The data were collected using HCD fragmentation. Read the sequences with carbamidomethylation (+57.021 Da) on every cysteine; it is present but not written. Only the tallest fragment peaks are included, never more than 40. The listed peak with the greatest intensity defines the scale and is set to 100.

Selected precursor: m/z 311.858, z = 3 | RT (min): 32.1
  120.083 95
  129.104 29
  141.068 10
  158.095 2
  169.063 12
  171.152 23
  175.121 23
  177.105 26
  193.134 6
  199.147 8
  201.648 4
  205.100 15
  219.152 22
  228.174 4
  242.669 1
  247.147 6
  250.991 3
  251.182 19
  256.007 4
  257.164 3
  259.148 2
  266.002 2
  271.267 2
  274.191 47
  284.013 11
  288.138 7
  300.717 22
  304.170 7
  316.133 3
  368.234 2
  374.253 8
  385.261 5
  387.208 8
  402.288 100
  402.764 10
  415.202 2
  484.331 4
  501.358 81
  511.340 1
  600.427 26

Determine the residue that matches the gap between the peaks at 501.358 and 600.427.
Subtraction gives 99.069, which matches the residue mass of valine (V) (99.068).

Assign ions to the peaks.
120.08 [Imm-F]; 158.10 [y1-NH3]; 169.06 [b2-H2O]; 171.15 [int. VV-CO]; 175.12 [y1]; 177.11 [int. GF-CO]; 193.13 [y3-NH3²⁺]; 199.15 [int. VV]; 201.65 [y3²⁺]; 205.10 [int. GF]; 219.15 [int. FV-CO]; 228.17 [int. VK]; 242.67 [y4-NH3²⁺]; 247.15 [int. FV]; 251.18 [y4²⁺]; 257.16 [y2-NH3]; 274.19 [y2]; 300.72 [y5²⁺]; 304.17 [int. GFV]; 316.13 [b3-H2O]; 374.25 [y6²⁺]; 385.26 [y3-NH3]; 402.29 [y3]; 402.76 [y7²⁺]; 415.20 [b4-H2O]; 484.33 [y4-NH3]; 501.36 [y4]; 600.43 [y5]

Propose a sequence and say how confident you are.
1. EGFVVKVR (99%)

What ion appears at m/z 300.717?
At m/z 300.717: y5²⁺, corresponding to the last 5 residues (VVKVR), charge 2+.

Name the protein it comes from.
Heterogeneous nuclear ribonucleoprotein H (HNRNPH1, P31943), residues 9 to 16 (other genes whose proteins hold it: 1).